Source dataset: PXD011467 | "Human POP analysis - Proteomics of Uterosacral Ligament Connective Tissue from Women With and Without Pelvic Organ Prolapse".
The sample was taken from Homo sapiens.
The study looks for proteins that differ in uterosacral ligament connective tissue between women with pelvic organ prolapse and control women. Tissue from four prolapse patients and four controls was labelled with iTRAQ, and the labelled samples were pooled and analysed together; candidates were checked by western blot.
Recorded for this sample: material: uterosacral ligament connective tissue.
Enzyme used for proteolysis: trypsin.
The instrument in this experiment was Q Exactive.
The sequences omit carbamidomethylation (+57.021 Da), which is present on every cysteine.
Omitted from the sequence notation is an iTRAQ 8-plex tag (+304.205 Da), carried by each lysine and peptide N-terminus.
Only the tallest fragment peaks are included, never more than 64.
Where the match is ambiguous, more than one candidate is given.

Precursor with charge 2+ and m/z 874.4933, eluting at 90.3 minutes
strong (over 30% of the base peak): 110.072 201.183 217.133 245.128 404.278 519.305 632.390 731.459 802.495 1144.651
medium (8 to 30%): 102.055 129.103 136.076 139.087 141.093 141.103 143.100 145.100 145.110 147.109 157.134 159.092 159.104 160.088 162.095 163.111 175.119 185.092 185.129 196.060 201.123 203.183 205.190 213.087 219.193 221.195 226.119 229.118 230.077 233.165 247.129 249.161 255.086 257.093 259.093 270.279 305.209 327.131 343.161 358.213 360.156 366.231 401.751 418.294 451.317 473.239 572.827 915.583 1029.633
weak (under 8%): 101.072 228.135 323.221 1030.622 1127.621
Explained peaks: y2 at 247.129; b1 at 404.278; b2 at 519.305; b3 at 632.390; b4 at 731.459; b5 at 802.495; b6 at 915.583; b7 at 1029.633; b8 at 1144.651; y2-H2O at 229.118; b8-NH3 at 1127.621; internal-NDP at 327.131; internal-IND at 343.161; internal-PFI at 358.213; internal-DPF at 360.156; internal-DPFI at 473.239; tag ion at 305.209
Interpretation: VDIVAINDPFIDL [0.99]
Modifications: only the fixed ones
Precursor mass error: +0.6 ppm
Intensity explained: 44%
Organism: Homo sapiens
Measured neutral mass: 1746.972 Da
Order taken from the database: P9-I11, D12-L13